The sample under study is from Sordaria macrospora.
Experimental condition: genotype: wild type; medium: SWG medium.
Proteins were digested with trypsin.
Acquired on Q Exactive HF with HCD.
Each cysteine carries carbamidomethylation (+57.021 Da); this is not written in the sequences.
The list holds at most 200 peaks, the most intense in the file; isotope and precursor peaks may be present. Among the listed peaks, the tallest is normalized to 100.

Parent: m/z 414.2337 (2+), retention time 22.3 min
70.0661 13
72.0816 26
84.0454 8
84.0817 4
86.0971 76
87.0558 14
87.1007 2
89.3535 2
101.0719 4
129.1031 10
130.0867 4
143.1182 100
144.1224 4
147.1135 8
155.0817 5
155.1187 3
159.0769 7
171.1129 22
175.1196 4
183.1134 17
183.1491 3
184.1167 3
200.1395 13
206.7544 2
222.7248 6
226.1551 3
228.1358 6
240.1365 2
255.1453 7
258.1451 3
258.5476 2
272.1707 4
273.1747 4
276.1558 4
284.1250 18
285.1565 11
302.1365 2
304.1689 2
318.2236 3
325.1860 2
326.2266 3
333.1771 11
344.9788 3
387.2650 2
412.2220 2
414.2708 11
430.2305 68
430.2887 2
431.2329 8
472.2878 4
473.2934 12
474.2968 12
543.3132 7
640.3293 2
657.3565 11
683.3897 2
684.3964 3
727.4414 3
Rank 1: GLNLPGEK, firm, 99%
Modifications: none; Chemical formula: C36H62N10O12; Theoretical neutral mass: 826.4549 Da; Matched intensity: 73%; Backbone bonds with an ion: 6 of 7; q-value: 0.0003; From protein: S-formylglutathione hydrolase (SMACR_02251, A0A8S8ZJR2); Position in protein: 190-197; Species: Sordaria macrospora
Peak annotations: 70.0661 imm. P, 84.0454 imm. E-H2O, 84.0817 imm. K-NH3, 86.0971 imm. L/I, 87.0558 imm. N, 87.1007 imm. L/I iso1, 129.1031 y1-H2O, 130.0867 y1-NH3, 143.1182 a2, 144.1224 a2 iso1, 147.1135 y1, 155.0817 int PG, 171.1129 b2, 200.1395 int LN-CO, 228.1358 int LN, 258.1451 y2-H2O, 276.1558 y2, 284.1250 int PGE, 285.1565 b3, 325.1860 int NLP, 333.1771 y3, 412.2220 y4-H2O, 430.2305 y4, 431.2329 y4 iso1, 543.3132 y5, 640.3293 y6-NH3, 657.3565 y6